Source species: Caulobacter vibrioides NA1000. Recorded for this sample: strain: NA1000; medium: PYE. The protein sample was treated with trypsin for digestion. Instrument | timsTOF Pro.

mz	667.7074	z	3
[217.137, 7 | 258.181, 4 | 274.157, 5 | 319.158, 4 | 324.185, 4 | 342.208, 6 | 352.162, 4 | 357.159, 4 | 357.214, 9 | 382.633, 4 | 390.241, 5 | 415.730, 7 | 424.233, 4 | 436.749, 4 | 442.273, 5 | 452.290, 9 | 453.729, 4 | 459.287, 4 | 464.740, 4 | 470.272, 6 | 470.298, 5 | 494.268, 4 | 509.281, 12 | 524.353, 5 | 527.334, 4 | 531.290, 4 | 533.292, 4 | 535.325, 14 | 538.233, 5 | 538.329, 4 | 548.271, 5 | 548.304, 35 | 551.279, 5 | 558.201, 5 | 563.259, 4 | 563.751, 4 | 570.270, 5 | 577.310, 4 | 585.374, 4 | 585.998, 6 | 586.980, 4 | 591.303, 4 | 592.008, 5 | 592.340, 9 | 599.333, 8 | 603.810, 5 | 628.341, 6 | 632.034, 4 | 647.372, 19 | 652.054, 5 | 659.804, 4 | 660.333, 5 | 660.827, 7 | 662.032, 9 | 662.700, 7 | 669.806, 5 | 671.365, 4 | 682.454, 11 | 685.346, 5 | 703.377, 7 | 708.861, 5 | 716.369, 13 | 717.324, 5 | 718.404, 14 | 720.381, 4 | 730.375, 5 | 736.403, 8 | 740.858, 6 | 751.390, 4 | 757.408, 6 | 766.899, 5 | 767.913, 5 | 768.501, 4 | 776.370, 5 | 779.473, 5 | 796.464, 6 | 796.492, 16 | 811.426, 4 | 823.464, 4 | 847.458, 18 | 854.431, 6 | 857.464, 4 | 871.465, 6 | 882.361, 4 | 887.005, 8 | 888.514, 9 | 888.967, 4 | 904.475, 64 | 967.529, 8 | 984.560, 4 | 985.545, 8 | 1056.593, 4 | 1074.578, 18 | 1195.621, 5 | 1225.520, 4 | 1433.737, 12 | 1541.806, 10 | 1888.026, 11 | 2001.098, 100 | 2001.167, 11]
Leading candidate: LDKIVLNMGIGEAVADSKK
Match probability: 0.99
Mods: none; Elemental formula: C87H153N23O28S; Theoretical neutral mass: 2000.0976 Da; Matched intensity: 50%; Bond coverage: 13 of 18; Neutral mass: 2000.100 Da; Order taken from the database: V5-L6, A15-K19
Peak labels:
258.181,y2-NH3
324.185,y6^2
357.214,b3
390.241,b7-NH3^2
424.233,y8^2
452.290,b4-H2O
470.298,b4
509.281,y10^2
548.304,y5
647.372,y6
660.333,y13^2
662.032,parent-NH3^3
682.454,b6
718.404,y7
757.408,y15-H2O^2
768.501,a7
779.473,b7-NH3
796.492,b7
811.426,b16-H2O^2
847.458,y8
887.005,y17^2
904.475,y9
967.529,b9-NH3
984.560,b9
1074.578,y11
1888.026,y18
2001.098,parent